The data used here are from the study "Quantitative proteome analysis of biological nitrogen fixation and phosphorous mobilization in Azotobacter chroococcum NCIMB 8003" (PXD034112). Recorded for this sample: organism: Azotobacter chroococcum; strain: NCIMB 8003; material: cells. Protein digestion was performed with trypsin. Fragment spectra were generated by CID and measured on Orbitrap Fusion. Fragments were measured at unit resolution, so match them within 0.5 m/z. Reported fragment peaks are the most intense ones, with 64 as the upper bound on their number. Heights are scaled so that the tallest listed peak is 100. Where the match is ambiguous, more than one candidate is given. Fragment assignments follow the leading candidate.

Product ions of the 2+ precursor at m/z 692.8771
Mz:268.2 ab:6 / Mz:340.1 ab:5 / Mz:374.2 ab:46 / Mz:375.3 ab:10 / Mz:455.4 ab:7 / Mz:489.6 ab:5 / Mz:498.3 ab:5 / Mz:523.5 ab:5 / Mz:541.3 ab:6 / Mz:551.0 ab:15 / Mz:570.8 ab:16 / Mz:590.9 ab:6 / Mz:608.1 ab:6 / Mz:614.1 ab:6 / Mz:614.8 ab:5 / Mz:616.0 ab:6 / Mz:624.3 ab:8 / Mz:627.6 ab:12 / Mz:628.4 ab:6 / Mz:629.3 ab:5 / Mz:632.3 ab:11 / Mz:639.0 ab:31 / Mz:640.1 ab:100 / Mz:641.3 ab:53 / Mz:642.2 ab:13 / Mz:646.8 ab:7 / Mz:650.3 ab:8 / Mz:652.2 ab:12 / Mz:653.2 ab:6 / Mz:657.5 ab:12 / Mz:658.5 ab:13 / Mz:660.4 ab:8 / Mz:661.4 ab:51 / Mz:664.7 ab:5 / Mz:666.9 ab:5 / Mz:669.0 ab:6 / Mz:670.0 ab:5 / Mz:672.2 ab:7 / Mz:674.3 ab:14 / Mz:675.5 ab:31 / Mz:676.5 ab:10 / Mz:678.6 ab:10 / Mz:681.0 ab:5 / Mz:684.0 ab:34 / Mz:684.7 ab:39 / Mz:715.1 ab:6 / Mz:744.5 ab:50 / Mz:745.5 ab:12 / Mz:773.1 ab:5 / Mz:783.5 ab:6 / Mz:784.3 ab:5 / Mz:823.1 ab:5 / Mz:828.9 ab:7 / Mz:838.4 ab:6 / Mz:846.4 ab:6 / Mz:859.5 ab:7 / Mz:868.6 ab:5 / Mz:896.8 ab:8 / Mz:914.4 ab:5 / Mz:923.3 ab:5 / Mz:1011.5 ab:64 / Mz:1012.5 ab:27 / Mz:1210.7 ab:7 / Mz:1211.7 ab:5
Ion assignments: 374.2 (y3 +AQR); 744.5 (y7); 859.5 (y8 +D); 551.0 (y10(2+) +QL); 783.5 (b7); 1011.5 (b9 +LD); 268.2 (b2-17); 624.3 (b5-17); 498.3 (a4); 868.6 (a8); 684.0 (prec-18(2+)); 684.7 (prec-17(2+)); 375.3 (y3 M+1); 745.5 (y7 M+1); 1012.5 (b9 M+1)
Candidate: RQQLDAALDAQR
Chance of being right: 99%
Modified residues: none
Formula: C56H97N21O20
Precursor mass error: +12.8 ppm
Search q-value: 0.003
Order not fixed by the main ion series: R1-Q2, Q3-L4, L8-D9, A10-R12